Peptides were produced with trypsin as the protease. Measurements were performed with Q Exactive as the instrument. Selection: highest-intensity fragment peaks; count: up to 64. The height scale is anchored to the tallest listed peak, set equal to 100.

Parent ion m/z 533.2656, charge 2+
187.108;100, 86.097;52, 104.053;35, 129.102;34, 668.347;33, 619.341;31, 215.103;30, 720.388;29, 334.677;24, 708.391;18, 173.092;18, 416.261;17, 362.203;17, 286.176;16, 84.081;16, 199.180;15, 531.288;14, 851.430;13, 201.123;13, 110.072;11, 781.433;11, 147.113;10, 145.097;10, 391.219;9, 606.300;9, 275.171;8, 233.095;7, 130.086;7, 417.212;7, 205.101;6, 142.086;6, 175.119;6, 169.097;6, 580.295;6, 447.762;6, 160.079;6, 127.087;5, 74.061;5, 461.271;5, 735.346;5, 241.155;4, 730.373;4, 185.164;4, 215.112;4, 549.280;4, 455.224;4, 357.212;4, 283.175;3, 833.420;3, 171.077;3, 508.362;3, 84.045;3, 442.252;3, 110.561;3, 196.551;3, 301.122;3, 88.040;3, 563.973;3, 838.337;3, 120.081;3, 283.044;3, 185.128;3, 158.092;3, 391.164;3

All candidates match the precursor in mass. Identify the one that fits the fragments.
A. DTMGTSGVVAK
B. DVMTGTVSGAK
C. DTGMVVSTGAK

Answer: B

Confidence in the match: 99%
Explained peaks:
T immonium 74.061
K-NH3 immonium 84.081
a1 88.040
M immonium 104.053
y1-H2O 129.102
y1-NH3 130.086
y1 147.113
a2 187.108
y2-NH3 201.123
internal-MT-CO 205.101
b2 215.103
internal-MT 233.095
y3 275.171
y4 362.203
internal-MTGT 391.164
y9-H2O²⁺ 417.212
y5 461.271
y7 619.341
y8 720.388
y9-H2O 833.420
y9 851.430
Likely also present: TALIHDGLAR [z=2] - b2 173.092, y1 175.119, b3 286.176, y4 416.261, y5 531.288, y6 668.347, y7 781.433